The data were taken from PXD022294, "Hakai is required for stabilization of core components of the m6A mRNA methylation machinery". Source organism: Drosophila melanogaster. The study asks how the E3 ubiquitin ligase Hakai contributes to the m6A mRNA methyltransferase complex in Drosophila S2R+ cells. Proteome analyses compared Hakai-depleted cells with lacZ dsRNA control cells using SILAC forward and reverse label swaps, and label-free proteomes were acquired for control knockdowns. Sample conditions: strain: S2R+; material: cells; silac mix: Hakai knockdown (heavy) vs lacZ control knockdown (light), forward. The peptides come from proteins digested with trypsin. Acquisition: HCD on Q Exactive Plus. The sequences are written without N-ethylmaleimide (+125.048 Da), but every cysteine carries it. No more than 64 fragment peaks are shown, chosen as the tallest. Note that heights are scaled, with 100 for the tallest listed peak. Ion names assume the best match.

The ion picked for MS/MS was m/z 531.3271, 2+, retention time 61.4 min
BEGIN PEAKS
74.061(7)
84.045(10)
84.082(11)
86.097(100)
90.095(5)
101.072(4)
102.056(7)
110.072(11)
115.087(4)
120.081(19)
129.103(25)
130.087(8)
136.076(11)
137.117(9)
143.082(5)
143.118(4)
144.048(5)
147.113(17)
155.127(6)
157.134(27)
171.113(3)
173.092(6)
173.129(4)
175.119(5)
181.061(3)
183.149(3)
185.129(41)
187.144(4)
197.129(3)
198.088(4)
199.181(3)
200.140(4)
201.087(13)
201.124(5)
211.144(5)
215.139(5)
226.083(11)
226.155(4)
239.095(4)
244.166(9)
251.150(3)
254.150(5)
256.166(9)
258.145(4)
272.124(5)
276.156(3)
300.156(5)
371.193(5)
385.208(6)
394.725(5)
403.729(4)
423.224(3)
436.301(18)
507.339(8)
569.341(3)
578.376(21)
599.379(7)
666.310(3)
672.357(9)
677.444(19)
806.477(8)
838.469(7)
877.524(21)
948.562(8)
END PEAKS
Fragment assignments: 155.127 y1 +K(+8.01) | 436.301 y4 +PLA | 507.339 y5 +A | 578.376 y6 +A | 677.444 y7 +V | 877.524 y9 +AE | 948.562 y10 +A | 185.129 b2 +IA | 256.166 b3 +A | 385.208 b4 +E | 137.117 y1-H2O | 157.134 a2 | 115.087 internal AA-CO | 143.082 internal AA | 143.118 internal VA-CO | 171.113 internal VA | 173.092 internal AE-CO | 183.149 internal PL-CO | 201.087 internal AE | 211.144 internal PL | 272.124 internal AAE | 300.156 internal AEV | 371.193 internal AAEV | 84.045 imm E-H2O | 86.097 imm L/I | 102.056 imm E
Rank 1: IAAEVAAPLAK(+8.01)
Assignment confidence: very strong
Molecular formula: C42[13C]6H84N10[15N]2O14
Error: +2.3 ppm
Matched intensity: 59%
Taxon: Drosophila melanogaster
Order not shown by the fragments: P8-A10